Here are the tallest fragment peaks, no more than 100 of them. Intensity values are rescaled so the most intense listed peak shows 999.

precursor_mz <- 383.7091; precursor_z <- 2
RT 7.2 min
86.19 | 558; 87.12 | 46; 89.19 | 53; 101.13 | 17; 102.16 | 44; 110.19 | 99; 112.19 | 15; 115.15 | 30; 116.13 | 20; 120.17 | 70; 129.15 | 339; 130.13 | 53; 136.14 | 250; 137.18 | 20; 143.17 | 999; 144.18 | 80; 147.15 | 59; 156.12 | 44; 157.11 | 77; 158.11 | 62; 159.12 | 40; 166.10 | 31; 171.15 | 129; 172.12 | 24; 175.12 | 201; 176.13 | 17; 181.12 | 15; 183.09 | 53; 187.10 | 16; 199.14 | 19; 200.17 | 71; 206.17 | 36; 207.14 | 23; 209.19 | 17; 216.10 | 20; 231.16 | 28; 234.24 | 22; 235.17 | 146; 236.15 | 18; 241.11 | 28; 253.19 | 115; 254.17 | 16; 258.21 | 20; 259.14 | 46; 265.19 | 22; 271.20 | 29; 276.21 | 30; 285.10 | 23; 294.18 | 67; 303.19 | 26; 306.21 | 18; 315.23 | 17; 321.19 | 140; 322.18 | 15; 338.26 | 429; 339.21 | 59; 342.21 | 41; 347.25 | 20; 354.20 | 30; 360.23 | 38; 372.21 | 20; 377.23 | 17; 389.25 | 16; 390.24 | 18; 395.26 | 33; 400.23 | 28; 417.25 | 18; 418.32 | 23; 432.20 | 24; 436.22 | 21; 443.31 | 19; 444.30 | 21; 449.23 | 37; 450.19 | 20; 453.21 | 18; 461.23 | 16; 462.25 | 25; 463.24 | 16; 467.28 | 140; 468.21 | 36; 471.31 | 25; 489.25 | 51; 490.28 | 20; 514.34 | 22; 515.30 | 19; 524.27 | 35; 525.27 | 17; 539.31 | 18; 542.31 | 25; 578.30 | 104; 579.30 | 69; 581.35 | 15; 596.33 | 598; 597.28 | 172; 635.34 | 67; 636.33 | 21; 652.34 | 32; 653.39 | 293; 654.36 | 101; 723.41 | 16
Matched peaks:
147.15  y1
294.18  y2
395.26  y3
596.33  y5
653.39  y6
171.15  b2
372.21  b4
129.15  y1-H2O
276.21  y2-H2O
578.30  y5-H2O
635.34  y6-H2O
354.20  b4-H2O
143.17  a2
120.17  imm. F
597.28  y5 iso1
654.36  y6 iso1
Hits:
* LGSNTFK	0.98
Modified residues: none
Error: +2.0 ppm
Bonds covered: 5 of 6
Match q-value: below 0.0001
Organism: Nitrosopumilus maritimus
Residues the ladder does not order: S3-N4

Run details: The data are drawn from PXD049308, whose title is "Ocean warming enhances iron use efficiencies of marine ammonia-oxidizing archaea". The sample was sourced from Nitrosopumilus maritimus SCM1. Sample details: strain: SCM1; material: whole cells; medium: trace metal clean medium with 1 mM ammonia. Protease used: trypsin. Acquisition was done on Orbitrap Fusion. Fragment tolerance: 0.5 m/z.